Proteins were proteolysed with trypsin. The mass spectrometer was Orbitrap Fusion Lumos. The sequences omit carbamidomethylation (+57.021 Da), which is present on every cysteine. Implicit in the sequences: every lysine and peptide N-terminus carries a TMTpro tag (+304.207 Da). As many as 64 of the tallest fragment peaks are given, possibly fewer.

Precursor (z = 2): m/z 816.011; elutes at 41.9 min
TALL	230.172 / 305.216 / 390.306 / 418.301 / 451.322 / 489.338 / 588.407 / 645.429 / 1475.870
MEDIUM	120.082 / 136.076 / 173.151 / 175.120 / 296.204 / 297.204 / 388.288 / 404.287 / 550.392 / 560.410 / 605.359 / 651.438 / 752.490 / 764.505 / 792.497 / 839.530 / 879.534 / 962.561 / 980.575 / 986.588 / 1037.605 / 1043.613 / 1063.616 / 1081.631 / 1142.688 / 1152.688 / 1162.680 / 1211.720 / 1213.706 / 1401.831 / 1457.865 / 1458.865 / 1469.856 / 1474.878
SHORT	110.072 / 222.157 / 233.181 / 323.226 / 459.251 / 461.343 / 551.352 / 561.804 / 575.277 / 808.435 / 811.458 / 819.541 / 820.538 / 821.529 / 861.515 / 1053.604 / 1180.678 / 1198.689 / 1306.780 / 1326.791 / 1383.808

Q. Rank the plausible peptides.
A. LAVGFSTTVK [0.99]

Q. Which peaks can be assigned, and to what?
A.
mz,ion
451.322,y1
550.392,y2
651.438,y3
752.490,y4
839.530,y5
986.588,y6
1043.613,y7
1142.688,y8
1213.706,y9
418.301,b1
489.338,b2
588.407,b3
645.429,b4
792.497,b5
879.534,b6
980.575,b7
1081.631,b8
861.515,b6-H2O
962.561,b7-H2O
1063.616,b8-H2O
1162.680,b9-H2O
390.306,a1
461.343,a2
560.410,a3
764.505,a5
120.082,immonium F
305.216,cleaved tag

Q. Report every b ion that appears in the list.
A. b1, b2, b3, b4, b5, b6, b7 and b8.

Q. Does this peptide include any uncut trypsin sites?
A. No.